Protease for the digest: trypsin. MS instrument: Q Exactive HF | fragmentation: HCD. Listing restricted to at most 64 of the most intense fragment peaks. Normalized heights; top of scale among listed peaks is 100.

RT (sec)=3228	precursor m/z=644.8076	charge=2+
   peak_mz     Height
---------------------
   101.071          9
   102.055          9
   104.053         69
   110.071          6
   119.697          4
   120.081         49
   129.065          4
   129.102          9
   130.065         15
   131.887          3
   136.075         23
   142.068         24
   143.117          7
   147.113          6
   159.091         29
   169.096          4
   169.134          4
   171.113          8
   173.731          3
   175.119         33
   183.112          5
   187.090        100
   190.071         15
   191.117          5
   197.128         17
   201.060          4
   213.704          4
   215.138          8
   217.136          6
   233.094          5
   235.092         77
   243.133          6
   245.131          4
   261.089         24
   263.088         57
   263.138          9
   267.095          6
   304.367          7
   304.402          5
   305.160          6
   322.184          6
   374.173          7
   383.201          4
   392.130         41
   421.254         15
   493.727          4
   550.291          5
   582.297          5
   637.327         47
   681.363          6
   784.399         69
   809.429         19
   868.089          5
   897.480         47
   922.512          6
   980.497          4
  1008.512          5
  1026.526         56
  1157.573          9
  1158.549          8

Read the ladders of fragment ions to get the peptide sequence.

The precursor ion (m/z 644.8076, charge 2+) has a neutral mass of 1287.601 Da.

Reading from the C-terminal end, the y series starts at water plus a proton (19.018):
y1 175.119: +156.101 = R
y2 322.184: +147.065 = F
y3 421.254: +99.070 = V
y4 550.291: +129.037 = E
y5 637.327: +87.036 = S
y6 784.399: +147.072 = F
y7 897.480: +113.081 = L/I
y8 1026.526: +129.046 = E
y9 1157.573: +131.047 = M
Intact peptide (MH+) less the final y ion: 131.03 = M

In the b series, reading runs from the N-terminus and begins at a proton (1.007):
b2 263.088: +262.081 = tentatively D + F, or D + M(+15.99), or M + M, order unknown
b3 392.130: +129.042 = E

The matching sequence is MMELFSEVFR, which has a calculated mass of 1287.599 Da. Note that the steps do not separate L from I.

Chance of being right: 0.99
Interpreted peaks:
- 235.092: a2
- 104.053: imm(M)
- 784.399: y6
- 263.088: b2
- 1026.526: y8
- 120.081: imm(F)
- 897.480: y7
- 637.327: y5
- 392.130: b3
- 175.119: y1
- 261.089: int ME
- 421.254: y3
- 1157.573: y9
- 102.055: imm(E)
- 215.138: int EL-CO
- 374.173: int MEL
- 305.160: y2-NH3
- 243.133: int EL
- 322.184: y2
- 1008.512: y8-H2O
- 233.094: int ME-CO
- 550.291: y4